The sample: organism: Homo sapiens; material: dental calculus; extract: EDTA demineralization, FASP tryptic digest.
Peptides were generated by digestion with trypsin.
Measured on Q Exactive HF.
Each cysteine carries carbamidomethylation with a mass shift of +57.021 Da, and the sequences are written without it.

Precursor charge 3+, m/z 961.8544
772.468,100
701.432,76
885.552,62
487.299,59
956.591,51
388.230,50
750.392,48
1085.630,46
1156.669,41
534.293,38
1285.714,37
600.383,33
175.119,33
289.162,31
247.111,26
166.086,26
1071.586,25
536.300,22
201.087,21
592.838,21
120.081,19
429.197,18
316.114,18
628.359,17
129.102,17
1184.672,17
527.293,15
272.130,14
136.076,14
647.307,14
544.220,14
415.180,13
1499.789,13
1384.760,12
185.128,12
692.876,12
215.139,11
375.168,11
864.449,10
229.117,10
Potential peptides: {"VM(ox)QSGKP(ox)LVIVAEDVEAEALATLVVNR": "likely"}
Precursor neutral mass: 2882.541 Da
Identified fragments:
772.468,100 y7
701.432,76 y6
885.552,62 y8
487.299,59 y4
956.591,51 y9
388.230,50 y3
750.392,48 b14²⁺
1085.630,46 y10
1156.669,41 y11
534.293,38 unknown
1285.714,37 y12
600.383,33 y5
175.119,33 y1
289.162,31 y2
247.111,26 b2
166.086,26 unknown
1071.586,25 unknown
536.300,22 unknown
201.087,21 int AE
592.838,21 b11²⁺
120.081,19 unknown
429.197,18 int VEAE
316.114,18 int AED
628.359,17 b12²⁺
129.102,17 unknown
1184.672,17 b11
527.293,15 unknown
272.130,14 unknown
136.076,14 unknown
647.307,14 unknown
544.220,14 unknown
415.180,13 int VAED
1499.789,13 b14
1384.760,12 b13
185.128,12 int AL
692.876,12 b13²⁺
215.139,11 int TL
375.168,11 b3
864.449,10 b16²⁺
229.117,10 int VE